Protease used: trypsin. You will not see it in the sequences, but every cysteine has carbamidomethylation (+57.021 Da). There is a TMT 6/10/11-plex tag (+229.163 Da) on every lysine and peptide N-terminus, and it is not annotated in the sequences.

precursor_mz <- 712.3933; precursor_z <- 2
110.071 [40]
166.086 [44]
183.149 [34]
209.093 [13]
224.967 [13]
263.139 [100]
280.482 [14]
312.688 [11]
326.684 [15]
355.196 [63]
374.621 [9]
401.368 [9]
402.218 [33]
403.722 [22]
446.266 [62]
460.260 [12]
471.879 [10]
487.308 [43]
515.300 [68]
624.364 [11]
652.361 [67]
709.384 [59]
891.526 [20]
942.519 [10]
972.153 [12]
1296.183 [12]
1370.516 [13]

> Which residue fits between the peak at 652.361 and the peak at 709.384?
For a gap of 57.023, the match is glycine (G), with residue mass 57.021.

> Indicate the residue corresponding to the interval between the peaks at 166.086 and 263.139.
Gap of 97.053 observed, consistent with residue mass 97.053 for proline (P).

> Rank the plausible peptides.
DGIHGPLLEPF (firm, 99%)

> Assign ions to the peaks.
  263.139 y2
  515.300 b3
  652.361 b4
  355.196 b5(2+)
  709.384 b5
  166.086 y1
  487.308 a3
  110.071 Imm-H
  402.218 b2
  403.722 b6(2+)
  460.260 b7(2+)
  624.364 a4

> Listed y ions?
y1 and y2.

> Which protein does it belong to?
Non-receptor tyrosine-protein kinase TYK2 (TYK2, P29597), residues 449 to 459.

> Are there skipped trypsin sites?
No site was missed.